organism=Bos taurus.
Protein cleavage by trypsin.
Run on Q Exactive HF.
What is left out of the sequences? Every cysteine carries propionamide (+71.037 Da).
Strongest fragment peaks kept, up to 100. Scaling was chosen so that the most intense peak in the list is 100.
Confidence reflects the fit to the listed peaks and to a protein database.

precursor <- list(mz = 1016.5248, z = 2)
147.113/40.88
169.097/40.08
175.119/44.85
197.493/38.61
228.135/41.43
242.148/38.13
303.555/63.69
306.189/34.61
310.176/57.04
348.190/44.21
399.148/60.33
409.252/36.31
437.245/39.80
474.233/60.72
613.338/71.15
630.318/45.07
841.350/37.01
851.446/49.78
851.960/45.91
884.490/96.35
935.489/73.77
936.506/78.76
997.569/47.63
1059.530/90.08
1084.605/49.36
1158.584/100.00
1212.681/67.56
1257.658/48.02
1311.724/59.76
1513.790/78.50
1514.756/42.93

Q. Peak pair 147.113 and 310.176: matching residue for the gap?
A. Subtraction gives 163.063, which matches the residue mass of tyrosine (Y) (163.063).

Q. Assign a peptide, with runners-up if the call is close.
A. LGYNASDVQSLSALGFVYK
Estimated confidence: almost certain, 99%
Also possible: -

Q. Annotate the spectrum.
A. y1 at 147.113; y2 at 310.176; y3 at 409.252; y5 at 613.338; y8 at 884.490; y9 at 997.569; y10 at 1084.605; y11 at 1212.681; y12 at 1311.724; y14 at 1513.790

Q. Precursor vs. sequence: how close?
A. From the calculated m/z, 1016.5229, an error of +1.8 ppm follows.

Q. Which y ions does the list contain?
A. y1, y2, y3, y5, y8, y9, y10, y11, y12 and y14.